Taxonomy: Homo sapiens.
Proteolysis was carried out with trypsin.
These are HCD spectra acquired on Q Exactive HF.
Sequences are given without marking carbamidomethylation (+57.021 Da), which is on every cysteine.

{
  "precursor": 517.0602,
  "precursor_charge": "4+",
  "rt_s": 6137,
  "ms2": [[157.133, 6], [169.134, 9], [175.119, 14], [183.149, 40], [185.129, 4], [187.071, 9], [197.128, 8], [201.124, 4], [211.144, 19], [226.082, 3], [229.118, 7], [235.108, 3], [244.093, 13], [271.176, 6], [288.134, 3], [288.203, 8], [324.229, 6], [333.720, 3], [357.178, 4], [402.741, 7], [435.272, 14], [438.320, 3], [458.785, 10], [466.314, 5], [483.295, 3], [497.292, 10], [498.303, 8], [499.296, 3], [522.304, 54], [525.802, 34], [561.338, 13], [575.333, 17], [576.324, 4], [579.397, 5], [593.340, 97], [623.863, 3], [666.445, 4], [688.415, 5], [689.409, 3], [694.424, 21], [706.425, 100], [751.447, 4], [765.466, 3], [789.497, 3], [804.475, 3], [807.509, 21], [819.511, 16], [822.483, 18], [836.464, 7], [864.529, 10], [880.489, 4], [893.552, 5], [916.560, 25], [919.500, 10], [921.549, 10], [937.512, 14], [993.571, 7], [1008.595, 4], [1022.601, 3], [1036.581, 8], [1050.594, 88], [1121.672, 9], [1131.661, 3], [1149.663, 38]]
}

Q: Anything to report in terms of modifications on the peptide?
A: Nope.

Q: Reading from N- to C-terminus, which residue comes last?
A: Arginine (R).

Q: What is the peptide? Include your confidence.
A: IDLRPVLGEGVPILASFLR
Confidence: high, 99%

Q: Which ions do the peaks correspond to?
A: 175.12: y1, 288.20: y2, 435.27: y3, 522.30: y4, 593.34: y5, 706.43: y6, 819.51: y7, 916.56: y8, 458.79: y8(2+), 229.12: b2, 498.30: b4, 694.42: b6, 807.51: b7, 864.53: b8, 993.57: b9, 497.29: b9(2+), 1050.59: b10, 525.80: b10(2+), 1149.66: b11, 575.33: b11(2+), 623.86: b12(2+), 271.18: y2-17, 688.42: y6-18, 789.50: b7-18, 1131.66: b11-18, 201.12: a2, 1022.60: a10, 1121.67: a11, 157.13: int LA-28, 169.13: int PV-28, 183.15: int PI-28, 185.13: int LA, 187.07: int GE, 197.13: int PV, 211.14: int PI, 226.08: int GEG-18, 235.11: int SF, 244.09: int GEG, 324.23: int PIL, 357.18: int LGEG, 466.31: int LRPV